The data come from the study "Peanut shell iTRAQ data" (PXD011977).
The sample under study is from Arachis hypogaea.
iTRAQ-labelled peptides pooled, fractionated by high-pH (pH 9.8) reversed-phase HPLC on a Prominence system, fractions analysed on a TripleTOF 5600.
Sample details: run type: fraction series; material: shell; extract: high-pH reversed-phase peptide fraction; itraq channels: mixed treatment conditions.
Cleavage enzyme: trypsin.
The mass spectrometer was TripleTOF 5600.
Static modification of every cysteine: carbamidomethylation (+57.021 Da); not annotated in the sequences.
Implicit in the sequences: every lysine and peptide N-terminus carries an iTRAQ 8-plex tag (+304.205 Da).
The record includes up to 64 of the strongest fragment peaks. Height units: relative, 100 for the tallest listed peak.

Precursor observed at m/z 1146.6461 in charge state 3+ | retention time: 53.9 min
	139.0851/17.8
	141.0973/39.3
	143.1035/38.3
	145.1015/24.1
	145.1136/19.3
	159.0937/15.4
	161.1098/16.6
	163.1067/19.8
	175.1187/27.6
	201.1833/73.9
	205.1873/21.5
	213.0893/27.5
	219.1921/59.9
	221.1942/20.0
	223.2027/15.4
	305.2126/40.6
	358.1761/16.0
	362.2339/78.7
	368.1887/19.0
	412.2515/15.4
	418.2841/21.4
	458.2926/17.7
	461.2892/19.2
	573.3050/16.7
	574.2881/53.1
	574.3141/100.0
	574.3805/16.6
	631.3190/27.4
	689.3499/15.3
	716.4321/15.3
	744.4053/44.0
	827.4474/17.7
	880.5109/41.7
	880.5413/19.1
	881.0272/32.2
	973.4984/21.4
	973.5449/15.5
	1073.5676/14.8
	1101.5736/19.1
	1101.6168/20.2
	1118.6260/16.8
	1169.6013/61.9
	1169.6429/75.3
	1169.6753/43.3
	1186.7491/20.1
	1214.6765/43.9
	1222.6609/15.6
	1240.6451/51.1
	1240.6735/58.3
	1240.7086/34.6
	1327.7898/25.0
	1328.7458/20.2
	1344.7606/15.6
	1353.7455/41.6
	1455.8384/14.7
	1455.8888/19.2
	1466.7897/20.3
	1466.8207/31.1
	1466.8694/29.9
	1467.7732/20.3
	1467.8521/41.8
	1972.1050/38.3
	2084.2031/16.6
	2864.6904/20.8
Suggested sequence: GPN(deam)GLTQQILKPDLIAPGVNILAGWSR, probability 0.90
Modifications: deamidation on N3 | Calculated mass: 3436.9656 Da | Error: -14.3 ppm | Matched intensity: 36% | Bond coverage: 12 of 26 | Observed mass: 3436.916 Da | Residues the ladder does not order: P2-N3, G4-L5, T6-Q7, L10-K11, P12-D13, P17-S26
Annotated peaks:
- 159.0937: immonium W
- 175.1187: y1
- 305.2126: tag ion
- 362.2339: b1
- 574.3141: b3
- 744.4053: b5
- 827.4474: b6-18
- 880.5413: b11^2
- 973.5449: b7
- 1101.5736: b8
- 1169.6429: y11
- 1214.6765: b9
- 1222.6609: y12-18
- 1240.6735: y12
- 1353.7455: y13
- 1466.8694: y14
- 1972.1050: b13
- 2864.6904: y24